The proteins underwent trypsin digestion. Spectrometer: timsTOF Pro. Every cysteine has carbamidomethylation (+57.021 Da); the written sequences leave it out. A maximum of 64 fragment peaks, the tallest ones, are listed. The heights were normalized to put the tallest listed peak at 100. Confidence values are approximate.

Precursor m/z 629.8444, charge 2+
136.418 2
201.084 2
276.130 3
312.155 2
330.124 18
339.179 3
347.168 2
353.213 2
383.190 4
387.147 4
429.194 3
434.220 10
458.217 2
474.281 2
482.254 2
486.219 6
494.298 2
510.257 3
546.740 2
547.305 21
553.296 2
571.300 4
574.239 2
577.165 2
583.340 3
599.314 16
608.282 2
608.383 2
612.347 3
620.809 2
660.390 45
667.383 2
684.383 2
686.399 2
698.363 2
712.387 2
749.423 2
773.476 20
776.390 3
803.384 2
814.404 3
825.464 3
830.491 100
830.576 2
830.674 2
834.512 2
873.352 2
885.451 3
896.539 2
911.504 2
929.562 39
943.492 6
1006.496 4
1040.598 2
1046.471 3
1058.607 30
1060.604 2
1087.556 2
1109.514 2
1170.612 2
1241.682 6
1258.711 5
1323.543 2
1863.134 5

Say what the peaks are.
201.084,b_2
330.124,b_3
429.194,b_4
434.220,y_4
486.219,b_5
547.305,y_5
599.314,b_6
660.390,y_6
712.387,b_7
773.476,y_7
825.464,b_8
830.491,y_8
929.562,y_9
1040.598,y_10-18
1058.607,y_10
1170.612,y_11-17

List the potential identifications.
AEEVGIILADTK
Confidence: almost certain

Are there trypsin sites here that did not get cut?
It has none.

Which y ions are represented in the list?
y4, y5, y6, y7, y8, y9 and y10.

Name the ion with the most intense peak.
The peak at m/z 830.491 is the ion y_8, which here means the last 8 residues (GIILADTK), charge 1+.

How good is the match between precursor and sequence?
Theoretical m/z 629.8481; mass error -5.9 ppm.